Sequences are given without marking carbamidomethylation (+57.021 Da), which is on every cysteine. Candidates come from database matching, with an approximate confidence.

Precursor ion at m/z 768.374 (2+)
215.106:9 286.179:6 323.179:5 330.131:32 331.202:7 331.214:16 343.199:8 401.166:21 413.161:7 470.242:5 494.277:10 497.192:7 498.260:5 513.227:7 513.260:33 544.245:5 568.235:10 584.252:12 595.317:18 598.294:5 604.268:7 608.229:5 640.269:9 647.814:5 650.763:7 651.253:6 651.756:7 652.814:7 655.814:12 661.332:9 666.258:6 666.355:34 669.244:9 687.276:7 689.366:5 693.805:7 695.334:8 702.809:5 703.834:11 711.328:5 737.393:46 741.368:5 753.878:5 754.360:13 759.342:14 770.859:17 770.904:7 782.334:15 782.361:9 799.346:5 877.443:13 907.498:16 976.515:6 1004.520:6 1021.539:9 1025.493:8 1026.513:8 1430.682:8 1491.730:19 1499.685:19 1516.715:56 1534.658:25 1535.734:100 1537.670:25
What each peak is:
215.106	b2
330.131	b3
331.214	y3
401.166	b4
494.277	y4
497.192	b5-H2O
595.317	y5
652.814	y13-NH3²⁺
661.332	y13²⁺
666.355	y6
669.244	b7-NH3
737.393	y7
782.334	b8-NH3
799.346	b8
907.498	y9
1004.520	y10-NH3
1021.539	y10
1535.734	precursor
Putative peptide: DVDANNGLAATYGVR
ID confidence: 0.99
Mods: none
Chemical formula: C64H102N20O24
Calculated monoisotopic mass: 1534.7376 Da
Cleavages seen: 10 of 14
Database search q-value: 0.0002
Protein's organism: Akkermansia muciniphila
Peptide ends: one end was not made by the enzyme

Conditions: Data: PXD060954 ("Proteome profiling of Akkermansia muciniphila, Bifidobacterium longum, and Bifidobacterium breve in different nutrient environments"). Species sampled: Akkermansia muciniphila ATCC BAA-835. The protein sample was treated with trypsin for digestion. Instrument used: timsTOF Pro.